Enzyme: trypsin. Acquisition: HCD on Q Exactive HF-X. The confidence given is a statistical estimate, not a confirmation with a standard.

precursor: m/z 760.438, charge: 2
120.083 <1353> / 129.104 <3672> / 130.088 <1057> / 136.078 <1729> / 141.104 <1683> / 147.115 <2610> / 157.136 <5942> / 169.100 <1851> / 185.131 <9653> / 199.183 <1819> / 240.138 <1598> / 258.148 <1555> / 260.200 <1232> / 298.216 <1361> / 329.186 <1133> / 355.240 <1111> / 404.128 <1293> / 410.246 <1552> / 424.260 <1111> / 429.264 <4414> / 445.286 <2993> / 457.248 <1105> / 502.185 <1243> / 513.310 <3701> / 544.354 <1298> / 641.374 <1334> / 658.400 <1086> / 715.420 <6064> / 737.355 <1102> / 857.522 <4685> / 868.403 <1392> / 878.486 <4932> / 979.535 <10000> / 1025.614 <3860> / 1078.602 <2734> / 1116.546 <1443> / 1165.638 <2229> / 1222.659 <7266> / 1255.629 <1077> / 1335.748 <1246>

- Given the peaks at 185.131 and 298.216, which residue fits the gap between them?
  Delta = 113.085; match: leucine or isoleucine (L/I) (residue mass 113.084).

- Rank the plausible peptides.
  {"ALIGSVTYGNVGQLK": "high, 99%"}

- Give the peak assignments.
  y9: 979.535
b2: 185.131
y12: 1222.659
y7: 715.420
a2: 157.136
y8: 878.486
y1-H2O: 129.104
y4: 445.286
y10: 1078.602
y1: 147.115
y11: 1165.638
immonium Y: 136.078
IGS-H2O internal: 240.138
IGS internal: 258.148
b3: 298.216
y6-NH3: 641.374
y5: 544.354
y13: 1335.748
y2: 260.200
b4: 355.240
b5-H2O: 424.260
y6: 658.400
y1-NH3: 130.088

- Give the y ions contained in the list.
  y1, y2, y4, y5, y6, y7, y8, y9, y10, y11, y12 and y13.

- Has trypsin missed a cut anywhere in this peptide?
  None present.